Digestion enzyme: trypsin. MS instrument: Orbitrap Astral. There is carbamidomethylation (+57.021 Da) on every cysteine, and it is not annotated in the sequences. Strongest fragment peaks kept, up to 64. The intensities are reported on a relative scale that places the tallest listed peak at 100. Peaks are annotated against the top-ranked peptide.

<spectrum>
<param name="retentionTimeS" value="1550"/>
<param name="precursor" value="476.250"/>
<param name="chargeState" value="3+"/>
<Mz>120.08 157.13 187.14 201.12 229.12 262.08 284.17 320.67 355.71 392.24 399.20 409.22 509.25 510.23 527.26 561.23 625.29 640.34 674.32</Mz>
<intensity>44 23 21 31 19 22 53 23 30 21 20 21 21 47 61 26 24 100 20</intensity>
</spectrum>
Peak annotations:
internal ID-CO: 201.12
internal ID: 229.12
b2: 262.08
y2: 284.17
y5++: 320.67
y3: 399.20
y4-H2O: 509.25
y4-NH3: 510.23
y4: 527.26
b5: 561.23
y5: 640.34
b6: 674.32
Sequences that fit:
1. M[Oxidation]NAIDLLIQDHK, probability 0.99
PTMs: oxidation on M1
Elemental formula: C61H103N17O20S
Theoretical neutral mass: 1425.7286 Da
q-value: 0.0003
Measured neutral mass: 1425.728 Da
Order not shown by the fragments: M1-N2, A3-D5, H11-K12